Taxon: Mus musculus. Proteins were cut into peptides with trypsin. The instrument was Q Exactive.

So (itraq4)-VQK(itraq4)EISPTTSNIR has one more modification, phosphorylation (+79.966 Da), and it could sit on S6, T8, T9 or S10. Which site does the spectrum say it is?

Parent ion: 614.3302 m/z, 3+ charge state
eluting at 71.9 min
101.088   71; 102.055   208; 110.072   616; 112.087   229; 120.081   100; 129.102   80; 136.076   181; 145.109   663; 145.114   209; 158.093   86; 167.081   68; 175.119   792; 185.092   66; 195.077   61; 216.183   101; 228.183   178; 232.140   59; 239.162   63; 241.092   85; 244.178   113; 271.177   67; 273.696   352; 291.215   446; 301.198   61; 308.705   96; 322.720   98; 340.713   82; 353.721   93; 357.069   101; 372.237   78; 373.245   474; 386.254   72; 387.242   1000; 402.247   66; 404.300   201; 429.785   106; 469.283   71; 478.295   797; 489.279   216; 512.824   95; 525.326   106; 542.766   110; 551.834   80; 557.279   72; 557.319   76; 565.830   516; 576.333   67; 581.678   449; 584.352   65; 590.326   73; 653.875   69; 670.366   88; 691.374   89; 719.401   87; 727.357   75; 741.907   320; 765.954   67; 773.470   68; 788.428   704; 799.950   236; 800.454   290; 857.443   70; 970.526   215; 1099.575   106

Looking at y6 at 691.374 and y7 at 788.428, the match is with S6, not with T8. The assignment to S6 agrees with y5 at 590.326, y6 at 691.374 and y7 at 788.428, while the assignment to T9 does not. y4 at 489.279, y6 at 691.374 and y7 at 788.428 can be explained by S6 but not by S10. S6 is the site: (itraq4)-VQK(itraq4)EIS(ph)PTTSNIR.

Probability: 99%
Ions assigned:
y1: 175.119
y3: 402.247
y4: 489.279
y5: 590.326
y6: 691.374
y7: 788.428
b1: 244.178
b2: 372.237
b3++: 322.720
b4: 773.470
b4++: 387.242
y1-NH3: 158.093
y2-NH3: 271.177
y8-H3PO4: 857.443
y9-H3PO4: 970.526
y10-H3PO4: 1099.575
b6-H3PO4++: 478.295
a1: 216.183
imm. E: 102.055
imm. R-NH3: 112.087
tag ion: 145.109